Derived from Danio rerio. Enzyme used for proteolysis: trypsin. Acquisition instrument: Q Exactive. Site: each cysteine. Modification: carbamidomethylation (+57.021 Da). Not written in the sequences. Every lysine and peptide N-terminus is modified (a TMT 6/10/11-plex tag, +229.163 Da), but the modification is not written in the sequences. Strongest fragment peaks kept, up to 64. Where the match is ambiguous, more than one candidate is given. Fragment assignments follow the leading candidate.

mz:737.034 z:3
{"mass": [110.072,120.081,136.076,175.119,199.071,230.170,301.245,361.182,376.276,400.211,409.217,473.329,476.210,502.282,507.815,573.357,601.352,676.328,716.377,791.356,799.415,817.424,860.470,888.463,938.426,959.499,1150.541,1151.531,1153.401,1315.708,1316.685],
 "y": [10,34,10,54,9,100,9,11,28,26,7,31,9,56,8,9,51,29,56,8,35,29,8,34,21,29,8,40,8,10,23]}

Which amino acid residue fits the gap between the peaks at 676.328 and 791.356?
The gap equals 115.028 and corresponds to aspartate (D), which has a residue mass of 115.027.

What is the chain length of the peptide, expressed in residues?
21 amino acid residues.

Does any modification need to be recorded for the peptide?
Yes. What should be reported: deamidation on N18.

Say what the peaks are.
y1 +R	175.12
y3 +AD	361.18
y4 +N(deam)	476.21
y6 +IS	676.33
y7 +D	791.36
y8 +F	938.43
y11 +GGV	1151.53
b4	502.28
b5 +V	601.35
b6 +D	716.38
b7 +T	817.42
b8 +A	888.46
b9 +A	959.50
b7-H2O	799.42
a5	573.36
a8	860.47
Imm-F	120.08
whole tag	230.17

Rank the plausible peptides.
1. GTGGVDTAAVGGVFDISN(deam)ADR	0.98

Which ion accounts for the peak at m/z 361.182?
That's y3 at m/z 361.182, in other words the last 3 residues (ADR), charge 1+.

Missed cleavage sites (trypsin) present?
No, none.

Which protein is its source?
creatine kinase (ckba, A0A8M6Z2B4), residues 322 to 342; it is shared, with other genes numbering 1.

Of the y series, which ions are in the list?
y1, y3, y4, y6, y7, y8 and y11.